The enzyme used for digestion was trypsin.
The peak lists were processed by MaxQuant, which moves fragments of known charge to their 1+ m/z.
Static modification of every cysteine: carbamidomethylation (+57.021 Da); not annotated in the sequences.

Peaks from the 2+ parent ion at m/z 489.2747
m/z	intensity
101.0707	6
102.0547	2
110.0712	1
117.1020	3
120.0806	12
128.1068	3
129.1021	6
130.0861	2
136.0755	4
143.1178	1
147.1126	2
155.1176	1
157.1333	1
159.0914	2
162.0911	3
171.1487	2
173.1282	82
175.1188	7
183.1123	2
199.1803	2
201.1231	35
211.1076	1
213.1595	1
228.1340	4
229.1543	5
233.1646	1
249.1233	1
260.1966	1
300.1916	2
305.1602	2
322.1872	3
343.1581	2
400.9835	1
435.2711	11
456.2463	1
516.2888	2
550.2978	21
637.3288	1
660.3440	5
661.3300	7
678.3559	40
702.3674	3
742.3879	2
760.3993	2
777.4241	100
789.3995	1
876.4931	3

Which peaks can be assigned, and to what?
- y1 +R, 175.1188
- y2 +F, 322.1872
- y3 +L, 435.2711
- y4 +D, 550.2978
- y5 +Q, 678.3559
- y6 +V, 777.4241
- y7 +V, 876.4931
- b2 +TV, 201.1231
- b3 +V, 300.1916
- y2-17, 305.1602
- y5-18, 660.3440
- y5-17, 661.3300
- y6-17, 760.3993
- b2-18, 183.1123
- a2, 173.1282
- int VQ, 228.1340
- int VQD, 343.1581
- int VQDL, 456.2463
- imm(Q), 101.0707
- imm(F), 120.0806

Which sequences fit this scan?
TVVQDLFR (confidence 99%)

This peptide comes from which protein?
Ubiquitin carboxyl-terminal hydrolase 26 (LOC104240170, A0A1U7XMH0, Nicotiana sylvestris), residues 213 to 220 (other genes whose proteins hold it: 1).

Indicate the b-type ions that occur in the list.
b2 and b3.

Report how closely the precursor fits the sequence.
The computed m/z is 489.2744; the error is therefore +0.7 ppm.

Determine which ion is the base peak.
The ion y6 accounts for m/z 777.4241: the last 6 residues (VQDLFR), charge 1+.